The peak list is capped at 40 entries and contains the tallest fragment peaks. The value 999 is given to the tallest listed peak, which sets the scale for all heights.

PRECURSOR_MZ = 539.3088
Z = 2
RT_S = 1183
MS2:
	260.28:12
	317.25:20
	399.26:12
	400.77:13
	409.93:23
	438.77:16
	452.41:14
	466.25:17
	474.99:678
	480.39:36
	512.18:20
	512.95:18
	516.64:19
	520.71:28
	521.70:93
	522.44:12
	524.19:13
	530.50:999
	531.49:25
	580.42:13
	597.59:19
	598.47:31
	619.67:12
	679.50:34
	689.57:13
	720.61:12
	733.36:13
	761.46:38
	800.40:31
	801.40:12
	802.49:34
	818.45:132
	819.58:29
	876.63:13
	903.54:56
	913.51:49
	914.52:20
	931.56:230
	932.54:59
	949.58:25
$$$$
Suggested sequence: ELRAQYGIK 99%
PTMs: none | Monoisotopic mass: 1076.5978 Da | Mass error: +4.8 ppm | Matched intensity: 83% | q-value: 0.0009
Fragment assignments: 260.28 y2 | 317.25 y3 | 474.99 y8 2+ | 480.39 y4 | 530.50 p-H2O 2+ | 598.47 b5 | 679.50 y6 | 761.46 b6 | 800.40 b7-H2O | 818.45 b7 | 819.58 b7 iso1 | 903.54 a8 | 913.51 b8-H2O | 931.56 b8 | 932.54 b8 iso1

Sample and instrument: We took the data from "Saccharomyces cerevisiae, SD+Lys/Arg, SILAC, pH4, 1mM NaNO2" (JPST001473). organism=Saccharomyces cerevisiae. enzyme=trypsin. MS/MS on LTQ Orbitrap, fragmentation by CID. Fragment m/z values are accurate only to about 0.5.